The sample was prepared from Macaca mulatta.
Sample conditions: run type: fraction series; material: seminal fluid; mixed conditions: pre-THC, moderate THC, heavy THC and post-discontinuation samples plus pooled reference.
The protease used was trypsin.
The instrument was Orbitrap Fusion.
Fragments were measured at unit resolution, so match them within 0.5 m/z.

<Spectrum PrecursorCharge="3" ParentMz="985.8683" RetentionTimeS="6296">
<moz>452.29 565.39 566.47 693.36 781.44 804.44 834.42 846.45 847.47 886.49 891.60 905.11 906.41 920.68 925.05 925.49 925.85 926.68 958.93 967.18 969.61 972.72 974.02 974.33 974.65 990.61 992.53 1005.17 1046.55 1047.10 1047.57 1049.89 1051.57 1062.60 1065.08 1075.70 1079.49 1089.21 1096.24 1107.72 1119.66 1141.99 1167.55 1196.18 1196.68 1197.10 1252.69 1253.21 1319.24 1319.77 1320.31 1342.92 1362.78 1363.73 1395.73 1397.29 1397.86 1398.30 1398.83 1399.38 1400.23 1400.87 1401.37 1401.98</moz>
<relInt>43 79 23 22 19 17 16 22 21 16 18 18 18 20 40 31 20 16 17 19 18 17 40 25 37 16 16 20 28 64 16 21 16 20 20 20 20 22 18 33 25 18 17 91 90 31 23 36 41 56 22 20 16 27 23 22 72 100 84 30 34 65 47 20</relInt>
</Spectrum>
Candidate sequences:
  (tmtpro)-FIPNTDDQIIVALK(tmtpro)SEEDSGR	confident, 99%
Modified residues: a TMTpro tag on the N-terminus and a TMTpro tag on K14 | Monoisotopic mass: 2954.5846 Da | Explained intensity: 23% | Cleavages seen: 9 of 20 | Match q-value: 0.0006 | Measured neutral mass: 2954.583 Da | Residues the ladder does not order: P3-D6, Q8-I9, I10-V11, A12-K14, S15-D18, G20-R21
Peak annotations:
m/z 1395.73: y10+
m/z 804.44: y12++
m/z 925.05: y14++
m/z 1196.18: y19++
m/z 452.29: b1+
m/z 565.39: b2+
m/z 992.53: b6+
m/z 1107.72: b7+
m/z 1089.21: b14++
m/z 1319.24: b18++
m/z 1362.78: b19++
m/z 1252.69: y20++ or b17-H2O++
m/z 566.47: b2+ 13C